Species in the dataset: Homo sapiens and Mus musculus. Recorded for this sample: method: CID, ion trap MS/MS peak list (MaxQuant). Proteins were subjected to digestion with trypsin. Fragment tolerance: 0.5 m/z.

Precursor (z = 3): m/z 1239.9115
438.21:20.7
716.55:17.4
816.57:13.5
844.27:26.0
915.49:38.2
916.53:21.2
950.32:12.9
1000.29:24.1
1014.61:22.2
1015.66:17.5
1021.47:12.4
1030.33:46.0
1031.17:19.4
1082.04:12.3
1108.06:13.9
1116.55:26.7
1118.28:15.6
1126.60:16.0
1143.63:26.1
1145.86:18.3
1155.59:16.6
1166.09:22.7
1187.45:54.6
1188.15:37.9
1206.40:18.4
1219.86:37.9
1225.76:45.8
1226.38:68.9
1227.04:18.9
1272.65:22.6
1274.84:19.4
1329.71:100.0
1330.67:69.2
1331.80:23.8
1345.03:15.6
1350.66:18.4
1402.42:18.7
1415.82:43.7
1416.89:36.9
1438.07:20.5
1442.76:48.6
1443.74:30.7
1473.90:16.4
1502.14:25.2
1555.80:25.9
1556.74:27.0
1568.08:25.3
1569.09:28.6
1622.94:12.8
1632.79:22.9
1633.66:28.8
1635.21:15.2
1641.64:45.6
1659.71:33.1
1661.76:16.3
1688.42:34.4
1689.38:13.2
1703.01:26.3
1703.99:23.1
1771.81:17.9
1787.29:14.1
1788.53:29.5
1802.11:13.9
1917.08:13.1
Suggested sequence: [Carbamyl]-DAINQGMDEELERDEKVFLLGEEVAQYDGAYK
Confidence: doubtful
Precursor neutral mass: 3716.713 Da
Interpreted peaks: 438.21 (y_4), 915.49 (y_8), 916.53 (y_8 iso1), 1014.61 (y_9), 1015.66 (y_9 iso1), 1030.33 (y_18²⁺), 1082.04 (b_18²⁺), 1126.60 (y_10-NH3), 1143.63 (y_10), 1187.45 (y_31³⁺), 1272.65 (y_11), 1329.71 (y_12), 1330.67 (y_12 iso1), 1402.42 (b_24²⁺), 1415.82 (y_24²⁺), 1438.07 (b_25²⁺), 1442.76 (y_13), 1443.74 (y_13 iso1), 1502.14 (b_26²⁺), 1555.80 (y_14), 1556.74 (y_14 iso1), 1659.71 (b_14), 1688.42 (y_29²⁺), 1703.01 (y_15), 1703.99 (y_15 iso1), 1771.81 (b_15-NH3), 1802.11 (y_16)